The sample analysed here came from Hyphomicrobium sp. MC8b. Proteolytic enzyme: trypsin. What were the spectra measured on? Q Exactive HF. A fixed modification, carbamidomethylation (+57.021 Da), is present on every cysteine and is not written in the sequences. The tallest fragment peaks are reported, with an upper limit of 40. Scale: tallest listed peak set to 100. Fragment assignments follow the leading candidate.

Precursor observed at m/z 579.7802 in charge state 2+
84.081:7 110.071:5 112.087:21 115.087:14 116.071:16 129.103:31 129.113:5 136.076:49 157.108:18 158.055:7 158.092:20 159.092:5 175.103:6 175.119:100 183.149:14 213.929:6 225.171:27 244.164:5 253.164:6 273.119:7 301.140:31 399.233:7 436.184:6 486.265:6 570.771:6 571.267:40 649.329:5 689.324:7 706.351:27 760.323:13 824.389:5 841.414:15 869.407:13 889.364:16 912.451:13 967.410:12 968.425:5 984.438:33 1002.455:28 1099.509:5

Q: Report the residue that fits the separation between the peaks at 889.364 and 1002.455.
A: The difference is 113.091, which corresponds to leucine or isoleucine (L/I), residue mass 113.084.

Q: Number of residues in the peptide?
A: 9 amino acid residues.

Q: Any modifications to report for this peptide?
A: None.

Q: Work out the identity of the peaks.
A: [(175.119, "y1 +R"), (760.323, "y6"), (889.364, "y7 +E"), (1002.455, "y8 +L"), (399.233, "b3 +RLE"), (486.265, "b4 +S"), (649.329, "b5 +Y"), (706.351, "b6 +G"), (869.407, "b7 +Y"), (984.438, "b8 +D"), (157.108, "y1-H2O"), (158.092, "y1-NH3"), (273.119, "y2-NH3"), (436.184, "y3-NH3"), (253.164, "b2-NH3"), (689.324, "b6-NH3"), (967.410, "b8-NH3"), (129.113, "a1"), (841.414, "a7"), (570.771, "precursor-H2O²⁺"), (571.267, "precursor-NH3²⁺"), (112.087, "immonium R-NH3"), (136.076, "immonium Y")]

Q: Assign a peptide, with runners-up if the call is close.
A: RLESYGYDR (confidence 0.99)

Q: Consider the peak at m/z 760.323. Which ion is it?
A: m/z 760.323 is assigned as y6, that is, the last 6 residues (SYGYDR), charge 1+.